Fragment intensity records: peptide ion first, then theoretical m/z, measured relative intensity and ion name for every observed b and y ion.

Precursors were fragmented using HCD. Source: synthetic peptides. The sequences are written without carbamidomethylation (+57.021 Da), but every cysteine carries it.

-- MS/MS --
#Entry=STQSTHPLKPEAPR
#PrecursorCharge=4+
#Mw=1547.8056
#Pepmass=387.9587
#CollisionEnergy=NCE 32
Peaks
mz=175.1190 intensity=11 ann=y1
mz=189.0870 intensity=16 ann=b2
mz=272.1717 intensity=8 ann=y2
mz=285.1557 intensity=55 ann=y5++
mz=303.1835 intensity=20 ann=y8+++
mz=343.2088 intensity=24 ann=y3
mz=348.8698 intensity=12 ann=y9+++
mz=349.2032 intensity=23 ann=y6++
mz=382.5524 intensity=4 ann=y10+++
mz=405.7452 intensity=2 ann=y7++
mz=411.5630 intensity=12 ann=y11+++
mz=454.2716 intensity=64 ann=y8++
mz=472.2514 intensity=19 ann=y4
mz=487.9318 intensity=2 ann=y13+++
mz=522.8011 intensity=9 ann=y9++
mz=569.3042 intensity=100 ann=y5
mz=573.3250 intensity=5 ann=y10++
mz=616.8409 intensity=22 ann=y11++
mz=680.8702 intensity=2 ann=y12++
mz=697.3992 intensity=15 ann=y6
mz=810.4832 intensity=4 ann=y7
mz=907.5359 intensity=17 ann=y8

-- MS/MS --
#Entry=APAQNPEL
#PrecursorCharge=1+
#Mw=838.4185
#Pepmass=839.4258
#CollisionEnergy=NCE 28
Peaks
mz=169.0972 intensity=6 ann=b2
mz=240.1343 intensity=4 ann=b3
mz=261.1445 intensity=1 ann=y2
mz=358.1973 intensity=41 ann=y3
mz=368.1928 intensity=20 ann=b4
mz=472.2402 intensity=23 ann=y4
mz=482.2358 intensity=100 ann=b5
mz=579.2885 intensity=5 ann=b6
mz=600.2988 intensity=6 ann=y5
mz=671.3359 intensity=2 ann=y6
mz=708.3311 intensity=14 ann=b7
mz=768.3887 intensity=11 ann=y7

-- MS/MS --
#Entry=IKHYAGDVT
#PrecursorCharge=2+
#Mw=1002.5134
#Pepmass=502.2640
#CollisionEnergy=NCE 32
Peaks
mz=110.0706 intensity=9 ann=immonium H
mz=120.0655 intensity=84 ann=y1
mz=219.1339 intensity=15 ann=y2
mz=242.1863 intensity=10 ann=b2
mz=307.1765 intensity=2 ann=b5++
mz=335.6872 intensity=2 ann=b6++
mz=379.2452 intensity=10 ann=b3
mz=391.1823 intensity=1 ann=y4
mz=393.2007 intensity=100 ann=b7++
mz=442.7349 intensity=24 ann=b8++
mz=445.7220 intensity=1 ann=y8++
mz=462.2195 intensity=1 ann=y5
mz=542.3085 intensity=10 ann=b4
mz=613.3456 intensity=10 ann=b5
mz=625.2828 intensity=2 ann=y6
mz=670.3671 intensity=10 ann=b6
mz=762.3417 intensity=5 ann=y7
mz=785.3940 intensity=78 ann=b7
mz=884.4625 intensity=20 ann=b8
mz=890.4366 intensity=5 ann=y8